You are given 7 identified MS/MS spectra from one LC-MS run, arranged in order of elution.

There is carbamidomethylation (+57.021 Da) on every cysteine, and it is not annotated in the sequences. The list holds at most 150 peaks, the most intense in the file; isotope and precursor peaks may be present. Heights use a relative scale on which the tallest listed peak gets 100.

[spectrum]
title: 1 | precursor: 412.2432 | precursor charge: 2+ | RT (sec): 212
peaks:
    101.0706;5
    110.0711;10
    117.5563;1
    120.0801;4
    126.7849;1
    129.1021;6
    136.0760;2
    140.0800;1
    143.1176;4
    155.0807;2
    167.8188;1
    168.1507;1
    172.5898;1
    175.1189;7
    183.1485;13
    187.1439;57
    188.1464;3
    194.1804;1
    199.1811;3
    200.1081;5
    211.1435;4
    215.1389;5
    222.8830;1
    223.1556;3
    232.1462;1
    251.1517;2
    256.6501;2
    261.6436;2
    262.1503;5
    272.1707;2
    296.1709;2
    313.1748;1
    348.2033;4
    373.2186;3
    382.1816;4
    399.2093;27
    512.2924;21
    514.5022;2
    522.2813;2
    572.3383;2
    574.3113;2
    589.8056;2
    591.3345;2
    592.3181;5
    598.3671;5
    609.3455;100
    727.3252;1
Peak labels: 609.35 y5, 187.14 a2, 399.21 y3, 512.29 y4, 183.15 internal LP-28, 110.07 imm(H), 175.12 y1, 592.32 y5-17, 262.15 y2, 215.14 b2, 382.18 y3-17, 348.20 internal PLH, 211.14 internal LP, 188.15 a2+i, 223.16 internal LH-28, 251.15 internal LH, 256.65 y4(2+), 296.17 y5-18(2+), 591.33 y5-18
Candidate: TLPLHSR - strong

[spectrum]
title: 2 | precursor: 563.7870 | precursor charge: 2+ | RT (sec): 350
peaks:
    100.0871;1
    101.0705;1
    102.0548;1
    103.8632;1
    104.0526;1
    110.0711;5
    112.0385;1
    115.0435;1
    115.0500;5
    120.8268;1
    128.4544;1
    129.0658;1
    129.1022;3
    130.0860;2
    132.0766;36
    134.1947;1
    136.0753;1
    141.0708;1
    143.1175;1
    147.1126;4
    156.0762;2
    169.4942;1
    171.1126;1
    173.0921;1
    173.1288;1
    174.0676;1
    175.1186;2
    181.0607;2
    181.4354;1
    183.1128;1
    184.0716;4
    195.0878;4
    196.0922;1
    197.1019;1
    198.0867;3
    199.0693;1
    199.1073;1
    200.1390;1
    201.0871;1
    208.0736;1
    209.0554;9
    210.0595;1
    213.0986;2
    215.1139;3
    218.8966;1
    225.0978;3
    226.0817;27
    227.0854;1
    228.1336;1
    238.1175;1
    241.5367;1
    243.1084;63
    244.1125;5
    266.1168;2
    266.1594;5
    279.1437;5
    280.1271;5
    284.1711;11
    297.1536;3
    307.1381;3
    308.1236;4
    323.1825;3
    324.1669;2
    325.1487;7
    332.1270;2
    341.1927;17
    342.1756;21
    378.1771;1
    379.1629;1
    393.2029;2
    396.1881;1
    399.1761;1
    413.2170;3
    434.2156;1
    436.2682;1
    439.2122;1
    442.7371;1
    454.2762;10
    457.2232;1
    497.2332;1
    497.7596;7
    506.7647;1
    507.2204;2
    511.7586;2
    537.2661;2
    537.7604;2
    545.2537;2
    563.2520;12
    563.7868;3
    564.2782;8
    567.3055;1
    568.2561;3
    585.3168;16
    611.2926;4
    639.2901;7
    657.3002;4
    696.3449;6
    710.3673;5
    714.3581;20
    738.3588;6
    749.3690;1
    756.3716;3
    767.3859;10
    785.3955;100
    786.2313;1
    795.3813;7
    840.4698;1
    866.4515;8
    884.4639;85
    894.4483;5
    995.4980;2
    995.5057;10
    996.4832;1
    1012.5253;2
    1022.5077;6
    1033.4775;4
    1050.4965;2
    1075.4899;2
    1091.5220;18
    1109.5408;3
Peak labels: 785.40 y7, 884.46 y8, 243.11 b2, 226.08 b2-17, 342.18 b3, 714.36 y6, 341.19 y3, 585.32 y5, 284.17 y2, 454.28 y4, 767.39 y7-18, 866.45 y8-18, 497.76 y9-18(2+), 325.15 b3-17, 696.34 y6-18, 110.07 imm(H), 244.11 b2+i, 266.16 y2-18, 195.09 internal GH, 147.11 y1, 563.79 precursor(2+), 215.11 a2, 129.10 y1-18, 225.10 b2-18, 413.22 b4, 323.18 y3-18, 995.50 y9-17, 393.20 y7(2+), 130.09 y1-17, 1012.53 y9, 332.13 internal AEM, 324.17 b3-18, 442.74 y8(2+), 201.09 internal AE, 171.11 internal VA, 396.19 b4-17, 227.09 b2-17+i, 200.14 internal QV-28, 439.21 internal MLGH, 104.05 imm(M), 228.13 internal QV, 173.09 internal AE-28, 506.76 y9(2+), 436.27 y4-18, 102.05 imm(E), 101.07 imm(Q), 196.09 internal GH+i, 143.12 internal VA-28
Candidate: NQVAEMLGHK - very strong

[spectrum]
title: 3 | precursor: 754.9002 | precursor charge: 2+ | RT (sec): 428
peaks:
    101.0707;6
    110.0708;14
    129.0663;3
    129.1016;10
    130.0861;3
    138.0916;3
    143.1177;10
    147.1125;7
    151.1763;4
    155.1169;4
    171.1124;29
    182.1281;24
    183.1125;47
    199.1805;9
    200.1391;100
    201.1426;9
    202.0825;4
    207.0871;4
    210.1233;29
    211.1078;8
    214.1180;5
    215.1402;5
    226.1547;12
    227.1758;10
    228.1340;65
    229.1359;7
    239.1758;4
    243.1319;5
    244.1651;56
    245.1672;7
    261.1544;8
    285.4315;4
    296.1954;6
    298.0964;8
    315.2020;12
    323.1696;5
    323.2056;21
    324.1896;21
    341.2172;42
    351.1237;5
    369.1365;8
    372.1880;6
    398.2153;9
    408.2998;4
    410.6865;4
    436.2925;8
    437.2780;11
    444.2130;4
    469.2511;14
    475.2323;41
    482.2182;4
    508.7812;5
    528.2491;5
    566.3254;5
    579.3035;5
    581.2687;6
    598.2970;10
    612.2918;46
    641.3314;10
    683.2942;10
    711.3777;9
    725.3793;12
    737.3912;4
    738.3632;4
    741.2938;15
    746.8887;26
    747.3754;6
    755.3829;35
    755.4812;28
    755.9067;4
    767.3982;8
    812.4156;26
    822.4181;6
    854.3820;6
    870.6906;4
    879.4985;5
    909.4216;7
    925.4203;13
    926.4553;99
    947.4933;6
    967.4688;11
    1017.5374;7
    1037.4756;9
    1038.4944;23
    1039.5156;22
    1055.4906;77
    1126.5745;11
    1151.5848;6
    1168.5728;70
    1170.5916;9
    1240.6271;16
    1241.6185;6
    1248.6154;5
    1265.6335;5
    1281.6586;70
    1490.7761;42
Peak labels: 200.14 a2, 926.46 y8, 1055.49 y9, 1168.57 y10, 1281.66 y11, 228.13 b2, 244.17 y2, 612.29 y5, 341.22 b3, 475.23 y4, 210.12 b2-18, 323.21 b3-18, 324.19 b3-17, 110.07 imm(H), 315.20 y3, 226.15 y2-18, 725.38 y6, 437.28 b4-17, 129.10 y1-18, 641.33 y11(2+), 227.18 internal LL, 199.18 internal LL-28, 201.14 a2+i, 1037.48 y9-18, 767.40 b7-17, 211.11 b2-17, 298.10 internal HC, 436.29 b4-18, 245.17 y2+i, 229.14 b2+i, 147.11 y1, 1017.54 b9-17, 909.42 y8-17, 101.07 a1, 1265.63 b11, 508.78 b9-18(2+), 528.25 y9(2+), 243.13 internal LE, 215.14 internal LE-28, 879.50 b8-18, 202.08 internal NS, 482.22 internal LHCA, 130.09 y1-17
Candidate: QVLLENSLHCAPK - very strong

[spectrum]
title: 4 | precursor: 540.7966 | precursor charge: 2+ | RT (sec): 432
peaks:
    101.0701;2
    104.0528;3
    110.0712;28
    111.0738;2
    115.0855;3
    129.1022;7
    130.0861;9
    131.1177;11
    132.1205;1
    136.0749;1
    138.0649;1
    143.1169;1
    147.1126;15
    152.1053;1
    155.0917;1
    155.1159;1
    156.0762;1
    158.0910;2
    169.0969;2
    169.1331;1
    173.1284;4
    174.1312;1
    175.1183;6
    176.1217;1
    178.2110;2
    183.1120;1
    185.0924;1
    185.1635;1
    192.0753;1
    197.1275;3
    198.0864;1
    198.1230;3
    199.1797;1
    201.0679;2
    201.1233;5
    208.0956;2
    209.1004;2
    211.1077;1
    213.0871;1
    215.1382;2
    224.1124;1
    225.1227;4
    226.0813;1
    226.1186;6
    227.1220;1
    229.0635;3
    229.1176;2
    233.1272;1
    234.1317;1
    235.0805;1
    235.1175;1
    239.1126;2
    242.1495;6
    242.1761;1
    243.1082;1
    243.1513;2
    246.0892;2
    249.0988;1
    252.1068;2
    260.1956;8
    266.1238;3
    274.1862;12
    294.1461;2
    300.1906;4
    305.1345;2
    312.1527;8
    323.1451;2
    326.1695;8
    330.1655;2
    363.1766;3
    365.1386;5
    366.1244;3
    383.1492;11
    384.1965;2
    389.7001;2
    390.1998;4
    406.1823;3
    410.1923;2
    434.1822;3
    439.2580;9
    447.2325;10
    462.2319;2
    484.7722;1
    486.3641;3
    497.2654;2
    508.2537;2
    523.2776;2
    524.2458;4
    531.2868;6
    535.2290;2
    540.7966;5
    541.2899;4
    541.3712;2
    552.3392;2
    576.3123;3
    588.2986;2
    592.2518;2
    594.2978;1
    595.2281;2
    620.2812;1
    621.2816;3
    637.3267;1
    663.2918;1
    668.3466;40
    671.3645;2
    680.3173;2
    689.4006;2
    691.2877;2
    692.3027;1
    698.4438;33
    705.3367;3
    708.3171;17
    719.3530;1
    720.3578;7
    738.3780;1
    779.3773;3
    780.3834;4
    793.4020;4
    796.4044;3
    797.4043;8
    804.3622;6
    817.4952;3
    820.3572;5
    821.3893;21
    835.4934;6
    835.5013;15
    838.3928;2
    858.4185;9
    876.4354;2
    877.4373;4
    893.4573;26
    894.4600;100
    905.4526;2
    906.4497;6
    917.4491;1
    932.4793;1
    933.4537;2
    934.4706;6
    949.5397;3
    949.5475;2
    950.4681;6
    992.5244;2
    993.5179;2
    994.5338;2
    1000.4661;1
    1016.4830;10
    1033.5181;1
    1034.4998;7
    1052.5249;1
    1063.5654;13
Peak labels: 698.44 y6, 110.07 imm(H), 821.39 b7, 708.32 b6, 835.50 y7, 147.11 y1, 383.15 b3, 130.09 y1-17, 326.17 internal PDL, 260.20 y2, 129.10 y1-18, 934.47 b8, 804.36 b7-17, 540.80 precursor(2+), 365.14 b3-18, 793.40 a7, 366.12 b3-17, 104.05 imm(M), 229.06 b2-17, 486.36 y4, 817.50 y7-18, 691.29 b6-17, 595.23 b5, 552.34 internal PDLLI, 111.07 imm(H)+i, 949.55 y8, 246.09 b2, 680.32 a6, 917.45 b8-17
Candidate: MNHPDLLIK - very strong

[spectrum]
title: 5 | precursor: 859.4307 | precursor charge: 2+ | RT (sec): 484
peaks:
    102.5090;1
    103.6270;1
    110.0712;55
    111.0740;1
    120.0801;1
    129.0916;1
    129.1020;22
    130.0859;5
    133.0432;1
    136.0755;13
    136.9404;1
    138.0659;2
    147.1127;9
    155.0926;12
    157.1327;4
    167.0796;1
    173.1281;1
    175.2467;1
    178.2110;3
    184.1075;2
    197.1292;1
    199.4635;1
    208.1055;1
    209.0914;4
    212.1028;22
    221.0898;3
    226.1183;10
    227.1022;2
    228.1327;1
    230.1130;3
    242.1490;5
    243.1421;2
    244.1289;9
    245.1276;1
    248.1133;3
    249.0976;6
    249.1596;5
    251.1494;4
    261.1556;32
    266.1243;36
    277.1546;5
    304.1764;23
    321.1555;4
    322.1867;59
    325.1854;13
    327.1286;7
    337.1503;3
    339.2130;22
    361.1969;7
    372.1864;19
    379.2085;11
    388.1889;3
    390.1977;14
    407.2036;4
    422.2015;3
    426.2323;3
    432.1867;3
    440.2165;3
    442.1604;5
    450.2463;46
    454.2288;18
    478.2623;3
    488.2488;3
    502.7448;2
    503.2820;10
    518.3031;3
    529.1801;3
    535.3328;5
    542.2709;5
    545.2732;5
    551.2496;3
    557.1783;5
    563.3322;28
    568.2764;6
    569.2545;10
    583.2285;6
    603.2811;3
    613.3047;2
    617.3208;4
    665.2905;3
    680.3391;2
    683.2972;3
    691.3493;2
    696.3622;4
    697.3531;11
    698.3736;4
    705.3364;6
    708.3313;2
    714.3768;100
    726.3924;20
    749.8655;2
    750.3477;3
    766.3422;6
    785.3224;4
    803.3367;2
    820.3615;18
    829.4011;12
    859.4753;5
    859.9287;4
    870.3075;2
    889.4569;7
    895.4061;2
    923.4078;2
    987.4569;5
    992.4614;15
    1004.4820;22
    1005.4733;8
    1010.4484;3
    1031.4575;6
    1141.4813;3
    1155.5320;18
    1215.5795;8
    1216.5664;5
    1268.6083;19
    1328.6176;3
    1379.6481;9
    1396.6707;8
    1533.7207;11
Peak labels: 714.38 y6, 322.19 b3, 110.07 imm(H), 450.25 b4, 266.12 internal HQ, 261.16 y2, 563.33 b5, 304.18 b3-18, 212.10 internal PN, 1004.48 b8, 129.10 y1-18, 726.39 b6, 372.19 y3-18, 1268.61 y10, 1155.53 y9, 454.23 internal PNIE, 992.46 y8, 390.20 y3, 136.08 imm(Y), 325.19 internal PNI, 829.40 y7, 379.21 internal LHQ, 1533.72 y12, 697.35 y6-17, 503.28 y4, 1379.65 y11-17, 244.13 y2-17, 147.11 y1, 1215.58 b10, 1396.67 y11, 889.46 b7, 327.13 internal DPN, 568.28 internal QLYY, 542.27 b9-18(2+), 130.09 y1-17, 242.15 internal QL, 535.33 a5, 249.16 internal LY-28, 442.16 internal YYD, 277.15 internal LY, 987.46 b8-17, 251.15 internal LH, 617.32 y5, 696.36 y6-18, 157.13 a2, 440.22 internal LYY, 502.74 b8(2+), 184.11 internal PN-28, 111.07 imm(H)+i, 228.13 internal NI
Candidate: ALHQLYYDPNIENK - very strong

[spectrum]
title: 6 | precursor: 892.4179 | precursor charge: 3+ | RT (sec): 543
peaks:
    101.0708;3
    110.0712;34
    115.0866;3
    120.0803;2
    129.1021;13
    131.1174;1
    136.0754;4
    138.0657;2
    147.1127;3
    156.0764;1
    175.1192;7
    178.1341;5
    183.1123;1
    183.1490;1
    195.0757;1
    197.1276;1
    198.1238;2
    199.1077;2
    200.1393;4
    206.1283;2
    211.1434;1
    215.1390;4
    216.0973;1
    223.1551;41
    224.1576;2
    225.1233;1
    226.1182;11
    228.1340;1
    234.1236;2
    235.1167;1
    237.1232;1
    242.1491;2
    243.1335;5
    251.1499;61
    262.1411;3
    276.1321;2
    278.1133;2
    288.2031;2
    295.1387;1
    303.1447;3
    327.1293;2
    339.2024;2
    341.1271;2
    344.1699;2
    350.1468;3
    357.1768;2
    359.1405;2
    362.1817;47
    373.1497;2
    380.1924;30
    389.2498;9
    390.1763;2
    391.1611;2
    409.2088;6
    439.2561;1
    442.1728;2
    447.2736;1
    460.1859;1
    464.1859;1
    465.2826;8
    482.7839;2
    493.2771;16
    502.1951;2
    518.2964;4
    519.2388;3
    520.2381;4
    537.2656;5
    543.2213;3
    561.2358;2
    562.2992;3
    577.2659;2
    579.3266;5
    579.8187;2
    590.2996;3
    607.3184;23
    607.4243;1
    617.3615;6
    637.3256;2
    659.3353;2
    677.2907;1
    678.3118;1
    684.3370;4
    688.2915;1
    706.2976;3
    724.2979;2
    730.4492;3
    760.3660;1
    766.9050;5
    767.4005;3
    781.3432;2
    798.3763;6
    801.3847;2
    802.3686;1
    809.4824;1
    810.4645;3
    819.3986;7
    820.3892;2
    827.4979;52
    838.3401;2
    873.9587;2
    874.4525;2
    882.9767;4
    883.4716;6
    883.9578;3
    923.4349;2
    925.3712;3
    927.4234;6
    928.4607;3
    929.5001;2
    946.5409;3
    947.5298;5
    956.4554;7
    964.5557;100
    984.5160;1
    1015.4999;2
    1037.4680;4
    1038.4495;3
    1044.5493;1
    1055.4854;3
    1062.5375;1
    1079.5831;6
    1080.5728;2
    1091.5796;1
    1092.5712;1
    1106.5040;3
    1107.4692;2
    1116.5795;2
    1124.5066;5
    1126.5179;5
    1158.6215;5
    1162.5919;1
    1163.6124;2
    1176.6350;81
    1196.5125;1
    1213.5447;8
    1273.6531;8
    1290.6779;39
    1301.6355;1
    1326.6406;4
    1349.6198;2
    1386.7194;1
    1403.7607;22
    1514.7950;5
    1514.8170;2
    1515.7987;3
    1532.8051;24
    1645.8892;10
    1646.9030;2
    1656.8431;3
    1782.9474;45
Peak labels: 129.10 y1-18, 1213.54 y10, 409.21 y3, 927.42 y7, 798.38 y6, 1124.51 b10, 537.27 y4, 1126.52 y9, 684.34 y5, 1326.64 y11, 200.14 b2, 1037.47 b9, 520.24 y4-17, 136.08 imm(Y), 262.14 y2, 1038.45 y8-17, 1055.49 y8, 519.24 b9(2+), 147.11 y1, 101.07 imm(Q), 1106.50 b10-18, 923.43 b8, 120.08 imm(F), 781.34 y6-17, 1349.62 b12, 1107.47 b10-17, 802.37 b15-17(2+), 183.11 b2-17, 760.37 b7, 1196.51 y10-17
Candidate: AKPTCTTYNSPQLSAQENFQFDK - strong

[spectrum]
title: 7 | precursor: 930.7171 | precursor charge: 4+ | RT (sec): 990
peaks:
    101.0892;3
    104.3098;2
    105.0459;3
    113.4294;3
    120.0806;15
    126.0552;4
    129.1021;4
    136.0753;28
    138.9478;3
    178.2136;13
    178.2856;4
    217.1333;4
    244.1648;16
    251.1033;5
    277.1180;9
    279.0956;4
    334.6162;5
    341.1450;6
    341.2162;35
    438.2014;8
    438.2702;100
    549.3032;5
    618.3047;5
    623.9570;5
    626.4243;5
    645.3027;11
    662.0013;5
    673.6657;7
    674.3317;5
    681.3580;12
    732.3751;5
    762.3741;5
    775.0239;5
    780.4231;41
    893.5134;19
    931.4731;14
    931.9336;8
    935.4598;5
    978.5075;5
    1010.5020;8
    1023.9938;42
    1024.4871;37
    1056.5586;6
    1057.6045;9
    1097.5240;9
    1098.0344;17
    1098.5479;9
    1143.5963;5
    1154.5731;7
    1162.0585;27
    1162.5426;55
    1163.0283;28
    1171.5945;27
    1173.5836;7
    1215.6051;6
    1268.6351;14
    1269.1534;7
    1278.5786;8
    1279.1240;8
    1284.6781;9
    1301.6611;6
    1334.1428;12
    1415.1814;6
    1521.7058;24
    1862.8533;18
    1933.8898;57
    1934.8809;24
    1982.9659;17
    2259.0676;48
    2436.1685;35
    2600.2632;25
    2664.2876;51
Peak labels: 438.27 y4, 1933.89 b18, 2664.29 b24, 1023.99 b19(2+), 780.42 y7, 1024.49 b19(2+)+i, 2436.17 b22, 341.22 y3, 136.08 imm(Y), 1171.59 y10, 1162.06 b21(2+), 1934.88 b18+i, 1521.71 b14, 893.51 y8, 1862.85 b17, 1982.97 b19-64, 1098.03 b20(2+)+i, 244.16 y2, 120.08 imm(F), 681.36 y6, 645.30 b18(3+), 277.12 internal FE, 1284.68 y11, 1097.52 b20(2+), 438.20 internal NEPP, 1278.58 b12, 1154.57 y10-17, 1056.56 y9, 341.15 internal NEP, 549.30 y5-18, 775.02 b21(3+), 251.10 internal SY, 129.10 y1-18, 279.10 internal DY
Candidate: TPGRPLSSYGM(ox)DSRPPM(ox)AIFELLDYIVNEPPPK - very strong

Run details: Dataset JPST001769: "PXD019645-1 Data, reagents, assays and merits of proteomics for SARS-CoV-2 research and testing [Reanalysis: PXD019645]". The protease here was trypsin. The instrument used was Orbitrap Fusion Lumos.